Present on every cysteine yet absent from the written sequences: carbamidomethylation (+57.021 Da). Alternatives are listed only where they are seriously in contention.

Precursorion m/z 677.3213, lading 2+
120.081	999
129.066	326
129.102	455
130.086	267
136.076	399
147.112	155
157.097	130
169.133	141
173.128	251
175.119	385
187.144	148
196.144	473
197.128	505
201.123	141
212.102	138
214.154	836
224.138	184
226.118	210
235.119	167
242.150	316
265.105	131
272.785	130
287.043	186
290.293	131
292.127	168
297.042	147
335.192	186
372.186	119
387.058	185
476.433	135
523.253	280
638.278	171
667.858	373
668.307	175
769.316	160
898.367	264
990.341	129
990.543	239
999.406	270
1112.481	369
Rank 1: QILTEMDGMSTK (confidence 99%)
Mods: none
Formula: C55H96N14O21S2
Monoisotopic mass: 1352.6316 Da
Mass error: -2.6 ppm
Explained intensity: 39%
Backbone bonds with an ion: 8 of 11
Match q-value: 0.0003
Protein: Transitional endoplasmic reticulum ATPase (VCP, P55072)
Residues: 603-614
Taxon: Homo sapiens
Measured neutral mass: 1352.628 Da
Order not fixed by the main ion series: Q1-I2, G8-M9, S10-T11
Annotation:
y1-H2O 129.102
y1-NH3 130.086
y1 147.112
a2 214.154
b2-H2O 224.138
b2 242.150
y3 335.192
y5 523.253
y6 638.278
parent-H2O++ 668.307
y7 769.316
y8 898.367
y9 999.406
y10 1112.481

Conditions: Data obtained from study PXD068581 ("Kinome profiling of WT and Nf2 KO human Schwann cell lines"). The sample derives from Homo sapiens. Experimental condition: strain: hTERT ipn02.3 2lambda Schwann cell line; material: cultured Schwann cells; genotype: NF2 knockout; clone: NF2 knockout clone 3; medium: DMEM with 10% fetal bovine serum; extract: multiplexed kinase inhibitor bead (MIB) enrichment. The digestion used trypsin. Instrument used: Q Exactive HF. Fragmentation used: HCD.